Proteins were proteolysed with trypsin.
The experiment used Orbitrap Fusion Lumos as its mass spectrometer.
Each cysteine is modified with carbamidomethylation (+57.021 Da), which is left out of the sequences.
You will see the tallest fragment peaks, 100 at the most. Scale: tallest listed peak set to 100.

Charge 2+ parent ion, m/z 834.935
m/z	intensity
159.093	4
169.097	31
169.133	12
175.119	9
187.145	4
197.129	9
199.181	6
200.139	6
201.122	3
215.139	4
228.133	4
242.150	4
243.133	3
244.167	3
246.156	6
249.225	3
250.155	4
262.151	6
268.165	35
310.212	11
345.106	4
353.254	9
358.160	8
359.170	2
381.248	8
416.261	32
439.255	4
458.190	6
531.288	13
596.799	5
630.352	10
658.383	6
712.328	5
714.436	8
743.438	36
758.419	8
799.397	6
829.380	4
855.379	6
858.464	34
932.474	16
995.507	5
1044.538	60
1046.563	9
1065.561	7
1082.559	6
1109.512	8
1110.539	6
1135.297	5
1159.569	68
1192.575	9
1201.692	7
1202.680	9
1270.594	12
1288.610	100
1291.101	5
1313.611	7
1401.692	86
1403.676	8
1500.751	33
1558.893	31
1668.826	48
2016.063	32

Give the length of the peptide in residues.
The peptide is 15 residues long.

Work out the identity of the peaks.
159.093 W immonium | 169.097 b2 | 169.133 int. PV-CO | 175.119 y1 | 197.129 int. PV | 215.139 int. LE-CO | 242.150 int. AVA | 243.133 int. LE | 246.156 y2 | 250.155 b3-H2O | 268.165 b3 | 310.212 int. PVL | 353.254 a4 | 358.160 int. LED | 381.248 b4 | 416.261 y4 | 439.255 int. PVLE | 531.288 y5 | 630.352 y6 | 743.438 y7 | 858.464 y8 | 1044.538 y9 | 1159.569 y10 | 1270.594 y11-H2O | 1288.610 y11 | 1401.692 y12 | 1500.751 y13

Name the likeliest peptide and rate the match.
APVLEDWDLVDAVAR
Confidence in the match: secure
Next best: n/a

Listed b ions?
b2, b3 and b4.

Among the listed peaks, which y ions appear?
y1, y2, y4, y5, y6, y7, y8, y9, y10, y11, y12 and y13.

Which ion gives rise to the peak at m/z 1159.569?
The ion observed at m/z 1159.569 is y10. It represents the last 10 residues (DWDLVDAVAR), charge 1+.

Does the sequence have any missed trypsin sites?
Missed sites: 0.